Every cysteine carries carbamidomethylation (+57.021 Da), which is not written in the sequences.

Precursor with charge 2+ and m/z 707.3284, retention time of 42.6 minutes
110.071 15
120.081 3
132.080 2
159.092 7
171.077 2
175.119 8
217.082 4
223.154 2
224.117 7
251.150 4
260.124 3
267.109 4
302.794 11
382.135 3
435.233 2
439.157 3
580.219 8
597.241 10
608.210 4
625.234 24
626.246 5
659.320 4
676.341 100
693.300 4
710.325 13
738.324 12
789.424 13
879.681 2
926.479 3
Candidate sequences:
1) WGDEHIPGSPYR	strong, 90%
Molecular formula: C64H88N18O19; Calculated mass: 1412.6473 Da; Share of listed intensity explained: 81%; Bond coverage: 5 of 11; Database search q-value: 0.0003; Source protein: Filamin-A (FLNA, P21333); Protein positions: 2632-2643; Protein's organism: Homo sapiens; Measured neutral mass: 1412.642 Da
Peaks accounted for:
110.071 15 imm H
120.081 3 none
132.080 2 none
159.092 7 imm W
171.077 2 none
175.119 8 y1
217.082 4 none
223.154 2 HI-CO internal
224.117 7 none
251.150 4 HI internal
260.124 3 none
267.109 4 EH internal
302.794 11 none
382.135 3 DEH internal
435.233 2 y3
439.157 3 GDEH internal
580.219 8 none
597.241 10 a5
608.210 4 none
625.234 24 b5
626.246 5 none
659.320 4 y6-NH3
676.341 100 y6
693.300 4 none
710.325 13 a6
738.324 12 b6
789.424 13 y7
879.681 2 none
926.479 3 y8

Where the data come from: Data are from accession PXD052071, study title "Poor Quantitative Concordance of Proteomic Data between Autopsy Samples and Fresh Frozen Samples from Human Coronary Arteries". Material from Homo sapiens was analysed. The sample: material: left anterior descending coronary artery, distal segment. The digesting enzyme was trypsin. The peptide ions were fragmented by HCD; the mass spectrometer was Q Exactive HF.